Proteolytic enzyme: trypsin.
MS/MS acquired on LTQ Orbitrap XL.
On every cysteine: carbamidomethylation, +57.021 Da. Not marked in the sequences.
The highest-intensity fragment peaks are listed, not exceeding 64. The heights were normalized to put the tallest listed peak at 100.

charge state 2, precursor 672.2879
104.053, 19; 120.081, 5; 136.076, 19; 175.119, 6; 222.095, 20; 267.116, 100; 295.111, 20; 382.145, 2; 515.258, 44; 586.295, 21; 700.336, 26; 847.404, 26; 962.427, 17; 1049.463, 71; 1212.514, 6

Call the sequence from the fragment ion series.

Precursor record: m/z 672.2879 | charge 2+ | neutral mass 1342.561 Da.

y ladder (C-terminus first), start = water + proton (19.018):
y1 175.119: +156.101 = R
y? 515.258: +340.139 = a gap, not read here
y? 586.295: +71.037 = A
y? 700.336: +114.041 = N
y? 847.404: +147.068 = F
y? 962.427: +115.023 = D
y? 1049.463: +87.036 = S
y? 1212.514: +163.051 = Y
End of the y ladder to MH+: 131.05 = M

b series, reading in from the N-terminus, initial value a proton (1.007):
b2 295.111: +294.104 = possibly F + M(+15.99), or M + Y
b3 382.145: +87.034 = S

That gives MYSDFNA{340.139}R; these steps do not settle the rest.

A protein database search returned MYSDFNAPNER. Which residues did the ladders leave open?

340.139 = PNE (calculated 340.138)
Total: 1342.561 Da calculated, 1342.561 Da from the precursor.

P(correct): 0.99
Peak assignments: 104.053 is M immonium | 120.081 is F immonium | 136.076 is Y immonium | 175.119 is y_1 | 267.116 is a_2 | 295.111 is b_2 | 382.145 is b_3 | 515.258 is y_4 | 586.295 is y_5 | 700.336 is y_6 | 847.404 is y_7 | 962.427 is y_8 | 1049.463 is y_9 | 1212.514 is y_10